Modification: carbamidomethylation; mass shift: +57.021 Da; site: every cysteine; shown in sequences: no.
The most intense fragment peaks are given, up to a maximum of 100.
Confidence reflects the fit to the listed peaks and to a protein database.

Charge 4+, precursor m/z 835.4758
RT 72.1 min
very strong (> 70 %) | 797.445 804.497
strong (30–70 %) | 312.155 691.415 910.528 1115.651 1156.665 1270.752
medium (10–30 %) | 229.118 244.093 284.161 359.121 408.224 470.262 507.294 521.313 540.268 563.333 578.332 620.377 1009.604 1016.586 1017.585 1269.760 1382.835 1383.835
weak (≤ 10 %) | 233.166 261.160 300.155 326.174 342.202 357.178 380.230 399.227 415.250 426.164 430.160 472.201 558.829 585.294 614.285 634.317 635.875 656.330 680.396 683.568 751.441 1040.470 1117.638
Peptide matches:
* LPPNVVAIPDVVEAADGADILIFVIPHQFIR, 90%
Mods: none; Backbone bonds with an ion: 13 of 30; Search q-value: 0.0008; Protein: Glycerol-3-phosphate dehydrogenase [NAD(+)] (Gpdh, O96558); Precursor neutral mass: 3337.874 Da
What each peak is: {"229.118": "int VE", "233.166": "int IF-CO", "244.093": "int ADG", "261.160": "int IF", "300.155": "int VEA", "312.155": "int PDV", "326.174": "int IPD", "342.202": "int DIL", "357.178": "int GADI", "359.121": "int DGAD", "399.227": "y6(2+)", "408.224": "int PPNV", "507.294": "int PPNVV", "521.313": "b5", "540.268": "int PDVVE", "563.333": "y4", "578.332": "int PPNVVA", "620.377": "b6", "691.415": "b7", "797.445": "y6", "804.497": "b8", "910.528": "y7", "1009.604": "y8", "1016.586": "b10", "1017.585": "b10+i", "1115.651": "b11", "1156.665": "y9", "1269.760": "y10", "1382.835": "y11", "1383.835": "y11+i"}

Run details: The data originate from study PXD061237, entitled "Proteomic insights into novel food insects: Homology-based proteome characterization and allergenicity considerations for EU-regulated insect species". Conditions of this sample: material: dried whole insect powder. Proteins were cut into peptides with trypsin. Mass spectrometer used: Q Exactive HF.